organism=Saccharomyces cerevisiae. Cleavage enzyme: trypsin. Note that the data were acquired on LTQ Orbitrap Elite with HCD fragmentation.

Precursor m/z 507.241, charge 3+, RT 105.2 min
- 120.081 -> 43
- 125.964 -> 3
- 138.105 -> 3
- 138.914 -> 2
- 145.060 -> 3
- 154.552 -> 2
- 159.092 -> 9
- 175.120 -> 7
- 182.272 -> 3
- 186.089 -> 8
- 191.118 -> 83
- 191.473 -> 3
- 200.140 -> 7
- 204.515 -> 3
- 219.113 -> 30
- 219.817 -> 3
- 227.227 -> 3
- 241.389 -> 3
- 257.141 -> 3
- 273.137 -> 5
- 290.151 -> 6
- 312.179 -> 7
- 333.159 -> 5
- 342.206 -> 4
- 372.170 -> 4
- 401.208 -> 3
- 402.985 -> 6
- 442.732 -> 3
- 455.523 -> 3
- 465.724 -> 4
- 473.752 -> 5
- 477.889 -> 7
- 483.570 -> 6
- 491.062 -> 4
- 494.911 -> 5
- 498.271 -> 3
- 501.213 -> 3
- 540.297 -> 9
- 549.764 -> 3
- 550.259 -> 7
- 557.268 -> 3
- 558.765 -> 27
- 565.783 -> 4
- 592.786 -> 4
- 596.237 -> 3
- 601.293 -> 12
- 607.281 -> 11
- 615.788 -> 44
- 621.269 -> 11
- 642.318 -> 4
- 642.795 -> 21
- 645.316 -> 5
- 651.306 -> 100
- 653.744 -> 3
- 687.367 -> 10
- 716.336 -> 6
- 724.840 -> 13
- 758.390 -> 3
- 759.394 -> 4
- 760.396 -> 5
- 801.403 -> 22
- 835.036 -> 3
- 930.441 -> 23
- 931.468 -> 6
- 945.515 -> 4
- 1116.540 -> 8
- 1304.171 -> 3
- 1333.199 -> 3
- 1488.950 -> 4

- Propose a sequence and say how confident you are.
  AFANWENFK[+100.0160]HR
Confidence in the match: 99%

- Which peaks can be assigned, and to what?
  120.081 immonium F
159.092 immonium W
175.120 y1
186.089 internal AN
191.118 a2
219.113 b2
290.151 b3
312.179 y2
333.159 internal FAN
372.170 internal ANW
401.208 y5^2+
465.724 y6^2+
501.213 internal ANWE
540.297 y3
549.764 y7-H2O^2+
550.259 y7-NH3^2+
558.765 y7^2+
607.281 y8-NH3^2+
615.788 y8^2+
642.795 y9-NH3^2+
651.306 y9^2+
687.367 y4
716.336 y10-NH3^2+
724.840 y10^2+
801.403 y5
930.441 y6

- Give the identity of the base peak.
  m/z: 651.306 | Ion: y9^2+ | Description: the last 9 residues (ANWENFKHR), charge 2+

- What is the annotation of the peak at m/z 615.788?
  Peak m/z 615.788 -> y8^2+: the last 8 residues (NWENFKHR), charge 2+.